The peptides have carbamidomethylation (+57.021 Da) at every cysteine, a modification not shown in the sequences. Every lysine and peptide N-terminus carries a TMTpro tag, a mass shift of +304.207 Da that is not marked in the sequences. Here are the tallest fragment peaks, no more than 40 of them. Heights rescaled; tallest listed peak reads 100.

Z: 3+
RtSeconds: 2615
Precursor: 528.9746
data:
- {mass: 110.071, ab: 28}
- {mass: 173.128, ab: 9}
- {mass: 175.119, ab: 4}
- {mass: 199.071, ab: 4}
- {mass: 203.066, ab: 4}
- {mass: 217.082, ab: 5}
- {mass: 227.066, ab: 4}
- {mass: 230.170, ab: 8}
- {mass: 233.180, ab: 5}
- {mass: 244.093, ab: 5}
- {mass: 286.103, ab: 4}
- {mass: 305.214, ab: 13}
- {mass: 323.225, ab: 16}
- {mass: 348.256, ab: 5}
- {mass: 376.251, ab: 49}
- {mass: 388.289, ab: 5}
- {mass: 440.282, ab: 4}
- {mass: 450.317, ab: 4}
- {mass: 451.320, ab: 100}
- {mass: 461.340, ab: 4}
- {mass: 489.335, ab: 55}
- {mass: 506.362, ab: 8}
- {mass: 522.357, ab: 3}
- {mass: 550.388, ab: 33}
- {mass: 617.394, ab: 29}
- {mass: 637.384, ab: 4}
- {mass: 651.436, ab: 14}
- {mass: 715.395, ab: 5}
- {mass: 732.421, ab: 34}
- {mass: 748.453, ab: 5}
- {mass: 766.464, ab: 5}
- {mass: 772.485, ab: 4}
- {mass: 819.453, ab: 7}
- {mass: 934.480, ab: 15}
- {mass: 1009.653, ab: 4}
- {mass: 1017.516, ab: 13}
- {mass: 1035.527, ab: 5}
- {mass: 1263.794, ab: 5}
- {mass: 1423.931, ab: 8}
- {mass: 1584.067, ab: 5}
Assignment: ALQDSDTVK
P(correct): 99%
Precursor error: +0.2 ppm; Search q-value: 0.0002; Protein match: Torsin-1A-interacting protein 2 (Tor1aip2, Q6P752); Position in protein: 444-452; Measured neutral mass: 1583.902 Da; Residues whose order the peaks leave open: none
What each peak is: 451.320 = y1; 550.388 = y2; 651.436 = y3; 766.464 = y4; 376.251 = b1; 489.335 = b2; 617.394 = b3; 732.421 = b4; 819.453 = b5; 934.480 = b6; 1035.527 = b7; 748.453 = y4-H2O; 715.395 = b4-NH3; 1017.516 = b7-H2O; 348.256 = a1; 461.340 = a2; 199.071 = int DT-H2O; 203.066 = int DS; 217.082 = int DT; 244.093 = int QD; 305.214 = intact tag

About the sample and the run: Taxonomy: Rattus norvegicus. Conditions of this sample: material: hippocampus; time: aged (70 weeks old at start); tmt mix: ethanol gavage and water gavage rats; fraction: 22. The proteins underwent trypsin digestion. Instrument of acquisition: Q Exactive HF.